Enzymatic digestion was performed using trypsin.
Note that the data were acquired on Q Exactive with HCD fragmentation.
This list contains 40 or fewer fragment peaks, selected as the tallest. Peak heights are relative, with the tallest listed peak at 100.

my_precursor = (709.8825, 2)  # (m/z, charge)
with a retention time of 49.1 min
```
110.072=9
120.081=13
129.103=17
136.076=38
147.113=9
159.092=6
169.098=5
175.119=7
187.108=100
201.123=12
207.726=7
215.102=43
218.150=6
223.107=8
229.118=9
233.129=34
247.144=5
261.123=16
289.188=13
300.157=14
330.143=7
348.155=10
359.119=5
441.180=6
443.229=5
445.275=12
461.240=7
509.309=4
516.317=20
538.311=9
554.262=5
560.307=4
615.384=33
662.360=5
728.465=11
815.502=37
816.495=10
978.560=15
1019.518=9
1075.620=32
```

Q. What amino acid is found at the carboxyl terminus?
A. Lysine, written K.

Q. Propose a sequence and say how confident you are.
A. DVEPYSIVAGVAAK, high, 99%

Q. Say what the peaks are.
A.
129.103 → y1-H2O
136.076 → Imm-Y
147.113 → y1
187.108 → a2
201.123 → y2-NH3
215.102 → b2
218.150 → y2
229.118 → int. VE
233.129 → int. PY-CO
261.123 → int. PY
289.188 → y3
330.143 → int. PYS-H2O
348.155 → int. PYS
445.275 → y5
461.240 → int. PYSI
516.317 → y6
538.311 → y11++
560.307 → int. PYSIV
615.384 → y7
728.465 → y8
815.502 → y9
978.560 → y10
1075.620 → y11